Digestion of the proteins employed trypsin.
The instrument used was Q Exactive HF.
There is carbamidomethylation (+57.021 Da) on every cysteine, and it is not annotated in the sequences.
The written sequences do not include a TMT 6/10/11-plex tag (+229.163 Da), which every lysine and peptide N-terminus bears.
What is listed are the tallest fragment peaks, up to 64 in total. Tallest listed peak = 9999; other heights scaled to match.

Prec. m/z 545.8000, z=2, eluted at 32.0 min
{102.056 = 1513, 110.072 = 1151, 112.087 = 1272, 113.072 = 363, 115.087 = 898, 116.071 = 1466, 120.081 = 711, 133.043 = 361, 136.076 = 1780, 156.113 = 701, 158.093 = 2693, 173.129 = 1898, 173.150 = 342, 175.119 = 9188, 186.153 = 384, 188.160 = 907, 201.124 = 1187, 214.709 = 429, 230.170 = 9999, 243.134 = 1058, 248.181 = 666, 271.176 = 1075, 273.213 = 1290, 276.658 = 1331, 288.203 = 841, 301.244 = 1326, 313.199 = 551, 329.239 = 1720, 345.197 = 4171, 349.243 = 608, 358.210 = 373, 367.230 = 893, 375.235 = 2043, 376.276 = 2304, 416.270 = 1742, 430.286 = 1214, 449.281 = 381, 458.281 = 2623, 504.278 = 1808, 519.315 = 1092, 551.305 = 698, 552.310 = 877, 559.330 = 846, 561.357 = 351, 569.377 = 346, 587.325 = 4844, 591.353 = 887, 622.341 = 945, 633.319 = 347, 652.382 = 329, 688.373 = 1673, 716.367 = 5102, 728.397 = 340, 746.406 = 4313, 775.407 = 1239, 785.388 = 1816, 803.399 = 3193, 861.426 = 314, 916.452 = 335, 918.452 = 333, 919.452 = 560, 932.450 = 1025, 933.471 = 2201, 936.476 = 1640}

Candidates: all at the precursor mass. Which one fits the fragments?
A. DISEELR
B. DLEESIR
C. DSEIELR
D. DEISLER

Which one? B, DLEESIR. Ion matches (b and y): 7 for A, 11 for B, 5 for C and 5 for D.

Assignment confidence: very likely
Ions assigned: 102.056 -> E immonium, 112.087 -> R-NH3 immonium, 158.093 -> y1-NH3, 173.129 -> internal-SI-CO, 175.119 -> y1, 201.124 -> internal-SI, 230.170 -> cleaved tag, 243.134 -> internal-LE, 271.176 -> y2-NH3, 288.203 -> y2, 345.197 -> b1, 358.210 -> y3-NH3, 375.235 -> y3, 430.286 -> a2, 458.281 -> b2, 504.278 -> y4, 559.330 -> a3, 587.325 -> b3, 633.319 -> y5, 688.373 -> a4, 716.367 -> b4, 728.397 -> y6-H2O, 746.406 -> y6, 775.407 -> a5, 785.388 -> b5-H2O, 803.399 -> b5